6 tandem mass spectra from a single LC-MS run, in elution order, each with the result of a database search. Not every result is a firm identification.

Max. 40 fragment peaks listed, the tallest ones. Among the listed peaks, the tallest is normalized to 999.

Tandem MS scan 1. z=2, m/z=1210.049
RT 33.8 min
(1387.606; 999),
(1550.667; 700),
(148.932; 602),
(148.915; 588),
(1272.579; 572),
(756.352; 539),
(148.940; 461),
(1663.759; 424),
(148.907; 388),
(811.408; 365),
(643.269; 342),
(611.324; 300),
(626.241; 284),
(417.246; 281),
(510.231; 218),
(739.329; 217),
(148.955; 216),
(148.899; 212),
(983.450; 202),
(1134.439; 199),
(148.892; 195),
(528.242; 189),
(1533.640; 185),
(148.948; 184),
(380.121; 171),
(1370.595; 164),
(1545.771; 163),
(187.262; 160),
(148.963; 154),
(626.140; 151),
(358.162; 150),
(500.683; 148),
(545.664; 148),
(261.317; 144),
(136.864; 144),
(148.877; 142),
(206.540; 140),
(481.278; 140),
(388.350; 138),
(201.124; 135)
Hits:
1) DIEGNNIIYN[+0.9840]STTGDAEGHGNVK	90%
Assignments:
(1387.606; 999) [y14],
(1550.667; 700) [y15],
(148.932; 602) [none],
(148.915; 588) [none],
(1272.579; 572) [y13],
(756.352; 539) [b7],
(148.940; 461) [none],
(1663.759; 424) [y16],
(148.907; 388) [none],
(811.408; 365) [y8],
(643.269; 342) [b6],
(611.324; 300) [y6],
(626.241; 284) [b6-NH3],
(417.246; 281) [y4],
(510.231; 218) [none],
(739.329; 217) [b7-NH3],
(148.955; 216) [none],
(148.899; 212) [none],
(983.450; 202) [y10],
(1134.439; 199) [none],
(148.892; 195) [none],
(528.242; 189) [none],
(1533.640; 185) [y15-NH3],
(148.948; 184) [none],
(380.121; 171) [none],
(1370.595; 164) [y14-NH3],
(1545.771; 163) [none],
(187.262; 160) [none],
(148.963; 154) [none],
(626.140; 151) [none],
(358.162; 150) [b3],
(500.683; 148) [none],
(545.664; 148) [none],
(261.317; 144) [none],
(136.864; 144) [none],
(148.877; 142) [none],
(206.540; 140) [none],
(481.278; 140) [none],
(388.350; 138) [none],
(201.124; 135) [a2]

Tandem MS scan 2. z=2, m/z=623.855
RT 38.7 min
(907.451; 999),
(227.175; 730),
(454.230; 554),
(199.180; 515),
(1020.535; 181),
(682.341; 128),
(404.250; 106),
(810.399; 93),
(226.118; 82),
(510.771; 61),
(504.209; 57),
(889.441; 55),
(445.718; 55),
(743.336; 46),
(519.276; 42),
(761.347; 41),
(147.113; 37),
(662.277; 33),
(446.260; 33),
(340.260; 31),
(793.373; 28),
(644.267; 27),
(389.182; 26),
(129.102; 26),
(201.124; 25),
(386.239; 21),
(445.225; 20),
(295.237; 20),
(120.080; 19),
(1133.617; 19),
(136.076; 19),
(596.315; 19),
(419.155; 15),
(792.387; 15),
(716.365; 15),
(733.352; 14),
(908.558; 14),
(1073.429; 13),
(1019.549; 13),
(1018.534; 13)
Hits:
1) IIIPQYN[+0.9840]GTVK	99%
Assignments:
(907.451; 999) [y8],
(227.175; 730) [b2],
(454.230; 554) [y8++],
(199.180; 515) [a2],
(1020.535; 181) [y9],
(682.341; 128) [y6],
(404.250; 106) [y4],
(810.399; 93) [y7],
(226.118; 82) [internal PQ],
(510.771; 61) [y9++],
(504.209; 57) [internal PQYN[+0.9840]],
(889.441; 55) [y8-H2O],
(445.718; 55) [y8-NH3++],
(743.336; 46) [none],
(519.276; 42) [y5],
(761.347; 41) [none],
(147.113; 37) [y1],
(662.277; 33) [internal PQYN[+0.9840]GT],
(446.260; 33) [none],
(340.260; 31) [b3],
(793.373; 28) [y7-NH3],
(644.267; 27) [none],
(389.182; 26) [internal PQY],
(129.102; 26) [y1-H2O],
(201.124; 25) [internal TV],
(386.239; 21) [y4-H2O],
(445.225; 20) [y8-H2O++],
(295.237; 20) [none],
(120.080; 19) [none],
(1133.617; 19) [y10],
(136.076; 19) [Imm-Y],
(596.315; 19) [none],
(419.155; 15) [none],
(792.387; 15) [y7-H2O],
(716.365; 15) [none],
(733.352; 14) [none],
(908.558; 14) [none],
(1073.429; 13) [none],
(1019.549; 13) [none],
(1018.534; 13) [none]

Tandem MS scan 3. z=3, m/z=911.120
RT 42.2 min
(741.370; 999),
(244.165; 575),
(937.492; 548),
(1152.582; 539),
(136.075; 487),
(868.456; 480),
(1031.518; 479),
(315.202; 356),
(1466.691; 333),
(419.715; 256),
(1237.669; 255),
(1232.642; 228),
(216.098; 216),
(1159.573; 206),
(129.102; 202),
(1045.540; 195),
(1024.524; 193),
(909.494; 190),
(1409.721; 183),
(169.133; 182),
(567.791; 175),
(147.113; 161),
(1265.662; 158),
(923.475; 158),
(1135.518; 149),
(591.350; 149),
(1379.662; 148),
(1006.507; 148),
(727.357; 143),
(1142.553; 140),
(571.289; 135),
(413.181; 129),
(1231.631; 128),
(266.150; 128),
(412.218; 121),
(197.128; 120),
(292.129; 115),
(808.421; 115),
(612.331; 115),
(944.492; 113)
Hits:
1) R[+14.0157]PAC[+57.0215]LEPVSQISGYQYGGYYIAPK	50%
2) RPAC[+57.0215]LE[+14.0157]PVSQISGYQYGGYYIAPK	35%
Assignments under the best match:
(741.370; 999) [b6],
(244.165; 575) [y2],
(937.492; 548) [b8],
(1152.582; 539) [b10],
(136.075; 487) [Imm-Y],
(868.456; 480) [y8],
(1031.518; 479) [y9],
(315.202; 356) [y3],
(1466.691; 333) [y13],
(419.715; 256) [b7++],
(1237.669; 255) [a11],
(1232.642; 228) [none],
(216.098; 216) [internal SQ],
(1159.573; 206) [y10],
(129.102; 202) [y1-H2O],
(1045.540; 195) [none],
(1024.524; 193) [b9],
(909.494; 190) [a8],
(1409.721; 183) [b13],
(169.133; 182) [internal PV-CO],
(567.791; 175) [b10-H2O++],
(147.113; 161) [y1],
(1265.662; 158) [b11],
(923.475; 158) [none],
(1135.518; 149) [none],
(591.350; 149) [y5],
(1379.662; 148) [y12],
(1006.507; 148) [b9-H2O],
(727.357; 143) [none],
(1142.553; 140) [y10-NH3],
(571.289; 135) [none],
(413.181; 129) [none],
(1231.631; 128) [none],
(266.150; 128) [none],
(412.218; 121) [internal PVSQ],
(197.128; 120) [internal PV],
(292.129; 115) [internal YQ],
(808.421; 115) [none],
(612.331; 115) [b5],
(944.492; 113) [none]

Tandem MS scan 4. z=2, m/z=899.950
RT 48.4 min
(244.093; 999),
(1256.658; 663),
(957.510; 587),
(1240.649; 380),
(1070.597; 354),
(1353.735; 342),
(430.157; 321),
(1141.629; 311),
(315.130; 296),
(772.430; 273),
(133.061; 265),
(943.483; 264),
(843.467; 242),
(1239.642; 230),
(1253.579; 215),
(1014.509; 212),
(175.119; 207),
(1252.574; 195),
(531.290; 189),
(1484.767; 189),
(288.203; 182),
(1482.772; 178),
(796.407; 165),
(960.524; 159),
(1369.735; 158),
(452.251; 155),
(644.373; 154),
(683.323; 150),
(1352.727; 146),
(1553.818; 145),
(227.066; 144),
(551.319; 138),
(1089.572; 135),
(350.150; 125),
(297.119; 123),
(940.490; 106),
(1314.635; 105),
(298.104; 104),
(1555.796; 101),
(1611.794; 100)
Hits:
1) DQADIDALNAQINELR	75%
Assignments:
(244.093; 999) [b2],
(1256.658; 663) [y11],
(957.510; 587) [y8],
(1240.649; 380) [none],
(1070.597; 354) [y9],
(1353.735; 342) [none],
(430.157; 321) [b4],
(1141.629; 311) [y10],
(315.130; 296) [b3],
(772.430; 273) [y6],
(133.061; 265) [none],
(943.483; 264) [none],
(843.467; 242) [y7],
(1239.642; 230) [y11-NH3],
(1253.579; 215) [none],
(1014.509; 212) [none],
(175.119; 207) [y1],
(1252.574; 195) [none],
(531.290; 189) [y4],
(1484.767; 189) [y13],
(288.203; 182) [y2],
(1482.772; 178) [none],
(796.407; 165) [none],
(960.524; 159) [none],
(1369.735; 158) [y12],
(452.251; 155) [none],
(644.373; 154) [y5],
(683.323; 150) [none],
(1352.727; 146) [y12-NH3],
(1553.818; 145) [none],
(227.066; 144) [b2-NH3],
(551.319; 138) [none],
(1089.572; 135) [none],
(350.150; 125) [none],
(297.119; 123) [b3-H2O],
(940.490; 106) [y8-NH3],
(1314.635; 105) [none],
(298.104; 104) [b3-NH3],
(1555.796; 101) [y14],
(1611.794; 100) [none]

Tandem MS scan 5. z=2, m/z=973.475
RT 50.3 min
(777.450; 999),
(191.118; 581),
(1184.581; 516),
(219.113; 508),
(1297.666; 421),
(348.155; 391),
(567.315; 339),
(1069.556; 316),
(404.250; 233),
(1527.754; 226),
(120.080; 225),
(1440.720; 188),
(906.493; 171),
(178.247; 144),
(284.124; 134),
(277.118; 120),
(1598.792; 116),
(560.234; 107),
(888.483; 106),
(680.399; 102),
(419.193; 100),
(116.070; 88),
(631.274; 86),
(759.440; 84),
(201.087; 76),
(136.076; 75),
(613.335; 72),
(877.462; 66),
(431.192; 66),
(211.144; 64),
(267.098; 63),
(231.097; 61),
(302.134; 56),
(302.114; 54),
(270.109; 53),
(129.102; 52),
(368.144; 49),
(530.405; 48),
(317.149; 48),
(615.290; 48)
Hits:
1) AFEASE[+14.0157]LDYEPLYGSLK	90%
Assignments:
(777.450; 999) [y7],
(191.118; 581) [a2],
(1184.581; 516) [y10],
(219.113; 508) [b2],
(1297.666; 421) [y11],
(348.155; 391) [b3],
(567.315; 339) [y5],
(1069.556; 316) [y9],
(404.250; 233) [y4],
(1527.754; 226) [y13],
(120.080; 225) [Imm-F],
(1440.720; 188) [y12],
(906.493; 171) [y8],
(178.247; 144) [none],
(284.124; 134) [internal ASE[+14.0157]-H2O],
(277.118; 120) [internal FE],
(1598.792; 116) [y14],
(560.234; 107) [none],
(888.483; 106) [y8-H2O],
(680.399; 102) [y6],
(419.193; 100) [b4],
(116.070; 88) [none],
(631.274; 86) [b6-H2O],
(759.440; 84) [y7-H2O],
(201.087; 76) [internal EA],
(136.076; 75) [Imm-Y],
(613.335; 72) [none],
(877.462; 66) [none],
(431.192; 66) [none],
(211.144; 64) [internal PL],
(267.098; 63) [none],
(231.097; 61) [internal SE[+14.0157]],
(302.134; 56) [internal ASE[+14.0157]],
(302.114; 54) [none],
(270.109; 53) [none],
(129.102; 52) [y1-H2O],
(368.144; 49) [none],
(530.405; 48) [none],
(317.149; 48) [none],
(615.290; 48) [none]

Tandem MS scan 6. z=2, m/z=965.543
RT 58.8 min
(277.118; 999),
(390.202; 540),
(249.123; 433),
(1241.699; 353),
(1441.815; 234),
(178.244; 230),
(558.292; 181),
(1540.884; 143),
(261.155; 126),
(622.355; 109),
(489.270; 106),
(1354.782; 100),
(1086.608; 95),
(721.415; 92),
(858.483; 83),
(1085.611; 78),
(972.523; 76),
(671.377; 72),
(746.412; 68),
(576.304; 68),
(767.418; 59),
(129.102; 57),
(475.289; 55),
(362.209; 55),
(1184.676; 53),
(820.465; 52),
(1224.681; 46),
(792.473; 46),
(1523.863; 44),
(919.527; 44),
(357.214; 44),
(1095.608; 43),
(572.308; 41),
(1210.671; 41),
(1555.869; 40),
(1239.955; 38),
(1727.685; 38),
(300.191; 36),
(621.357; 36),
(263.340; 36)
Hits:
1) [+26.0157]-SYIVSLGVLNHVFTLNK	85%
Assignments:
(277.118; 999) [b2],
(390.202; 540) [b3],
(249.123; 433) [a2],
(1241.699; 353) [y11],
(1441.815; 234) [y13],
(178.244; 230) [none],
(558.292; 181) [b5-H2O],
(1540.884; 143) [y14],
(261.155; 126) [y2],
(622.355; 109) [y5],
(489.270; 106) [b4],
(1354.782; 100) [y12],
(1086.608; 95) [y9 isotope],
(721.415; 92) [none],
(858.483; 83) [y7],
(1085.611; 78) [y9],
(972.523; 76) [y8],
(671.377; 72) [b6-H2O],
(746.412; 68) [b7],
(576.304; 68) [b5],
(767.418; 59) [none],
(129.102; 57) [y1-H2O],
(475.289; 55) [y4],
(362.209; 55) [a3],
(1184.676; 53) [y10],
(820.465; 52) [none],
(1224.681; 46) [y11-NH3],
(792.473; 46) [none],
(1523.863; 44) [y14-NH3],
(919.527; 44) [none],
(357.214; 44) [y3-NH3],
(1095.608; 43) [none],
(572.308; 41) [none],
(1210.671; 41) [none],
(1555.869; 40) [none],
(1239.955; 38) [none],
(1727.685; 38) [none],
(300.191; 36) [internal IVS],
(621.357; 36) [y11++],
(263.340; 36) [none]

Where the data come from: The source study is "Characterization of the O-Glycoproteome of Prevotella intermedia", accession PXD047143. Species sampled: Prevotella intermedia ATCC 25611 = DSM 20706. Sample conditions: strain: ATCC 25611. Protein digestion was performed with trypsin. Run on Orbitrap Fusion Lumos.